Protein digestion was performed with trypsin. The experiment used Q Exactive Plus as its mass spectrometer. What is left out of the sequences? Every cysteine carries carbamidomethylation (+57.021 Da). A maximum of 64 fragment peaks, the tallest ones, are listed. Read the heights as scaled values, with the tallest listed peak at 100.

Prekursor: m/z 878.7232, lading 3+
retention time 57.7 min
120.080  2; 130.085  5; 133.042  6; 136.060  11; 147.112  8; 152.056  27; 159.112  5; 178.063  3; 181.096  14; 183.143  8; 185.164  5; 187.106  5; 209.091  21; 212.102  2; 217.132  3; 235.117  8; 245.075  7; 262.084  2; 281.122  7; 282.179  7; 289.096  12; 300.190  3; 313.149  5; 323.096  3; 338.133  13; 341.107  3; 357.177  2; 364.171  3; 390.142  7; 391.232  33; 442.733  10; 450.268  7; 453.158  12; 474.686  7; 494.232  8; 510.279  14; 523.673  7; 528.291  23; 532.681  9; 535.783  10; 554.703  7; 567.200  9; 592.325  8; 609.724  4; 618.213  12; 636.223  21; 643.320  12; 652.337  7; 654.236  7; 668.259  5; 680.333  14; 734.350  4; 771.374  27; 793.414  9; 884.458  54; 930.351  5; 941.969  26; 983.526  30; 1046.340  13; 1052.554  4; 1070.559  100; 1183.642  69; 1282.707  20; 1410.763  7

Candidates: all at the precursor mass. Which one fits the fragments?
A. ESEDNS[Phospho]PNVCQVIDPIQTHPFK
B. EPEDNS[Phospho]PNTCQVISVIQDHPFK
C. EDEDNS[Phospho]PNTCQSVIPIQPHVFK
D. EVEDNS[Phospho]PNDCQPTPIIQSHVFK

Candidate B. Counting the matched b and y ions gives 3 for A, 15 for B, 3 for C and 1 for D.

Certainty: 99%
Peaks accounted for:
1070.559: y9
1183.642: y10
884.458: y7
391.232: y3
983.526: y8
771.374: y6
941.969: y16^2
528.291: y4
209.091: b2-H2O
1282.707: y11
510.279: y4-H2O
338.133: b3-H2O
1046.340: b9-H2O
289.096: CQ internal
453.158: b4-H2O
643.320: y5
535.783: y9^2
442.733: y7^2
567.200: b5-H2O
235.117: HP internal
592.325: y10^2
494.232: IQDH internal
147.112: y1
1410.763: y12
282.179: VIS-H2O internal
654.236: b6-H3PO4
245.075: ED internal
390.142: TCQ internal
133.042: immonium C(cam)
313.149: PNT internal
159.112: SV-CO internal
187.106: SV internal
130.085: y1-NH3
1052.554: y9-H2O
300.190: VIS internal
120.080: immonium F
212.102: PN internal
262.084: TC internal
357.177: IQD internal